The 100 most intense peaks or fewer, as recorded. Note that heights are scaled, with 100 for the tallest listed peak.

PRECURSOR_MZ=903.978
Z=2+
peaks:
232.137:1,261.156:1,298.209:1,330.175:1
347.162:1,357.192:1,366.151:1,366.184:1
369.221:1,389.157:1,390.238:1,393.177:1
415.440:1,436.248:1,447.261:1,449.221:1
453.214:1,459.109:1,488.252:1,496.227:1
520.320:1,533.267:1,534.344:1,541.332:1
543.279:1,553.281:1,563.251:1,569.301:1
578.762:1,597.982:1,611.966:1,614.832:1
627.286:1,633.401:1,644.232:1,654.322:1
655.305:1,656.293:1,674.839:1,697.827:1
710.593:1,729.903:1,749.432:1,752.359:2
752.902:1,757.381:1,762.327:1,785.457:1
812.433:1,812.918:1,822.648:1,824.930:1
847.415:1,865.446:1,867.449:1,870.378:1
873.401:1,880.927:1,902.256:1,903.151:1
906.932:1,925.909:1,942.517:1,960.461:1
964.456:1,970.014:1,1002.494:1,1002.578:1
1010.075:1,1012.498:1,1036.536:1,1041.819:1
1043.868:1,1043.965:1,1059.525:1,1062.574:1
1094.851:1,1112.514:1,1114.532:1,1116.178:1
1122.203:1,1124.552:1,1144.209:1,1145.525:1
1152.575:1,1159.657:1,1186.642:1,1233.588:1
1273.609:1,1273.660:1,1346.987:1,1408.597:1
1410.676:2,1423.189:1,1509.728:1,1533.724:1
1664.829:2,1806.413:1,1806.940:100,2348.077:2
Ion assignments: 232.137 y2 | 347.162 y3 | 752.359 y6 | 865.446 y7 | 1002.494 y8 | 1059.525 y9 | 1273.609 y11 | 1410.676 y12 | 1509.728 y13 | 298.209 b3 | 534.344 b5 | 633.401 b6 | 942.517 b9 | 847.415 y7-H2O | 578.762 y10-H2O 2+ | 1806.940 p
Assignment: IALVHVDGHLYELDGR
Confidence: 90%
Elemental formula: C81H127N23O24 | Theoretical neutral mass: 1805.9424 Da | Explained intensity: 67% | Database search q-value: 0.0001 | Protein's organism: Mus musculus | Observed mass: 1805.941 Da | Peptide ends: one end was not made by the enzyme | Stretches of unproven order: I1-L3, Y11-L13, G15-R16

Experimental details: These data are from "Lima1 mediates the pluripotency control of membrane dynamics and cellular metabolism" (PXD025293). The sample under study is from Mus musculus. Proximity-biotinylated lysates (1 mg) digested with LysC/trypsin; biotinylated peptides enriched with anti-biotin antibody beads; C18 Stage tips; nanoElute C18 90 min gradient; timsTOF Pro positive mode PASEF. The sample: treatment: proximity-dependent biotinylation of Lima1 interactors; extract: anti-biotin antibody enrichment of biotinylated peptides. The digestion used trypsin. Instrument of acquisition: timsTOF Pro. Multiply charged fragments may be listed at their singly charged m/z, since the data were charge-deconvoluted.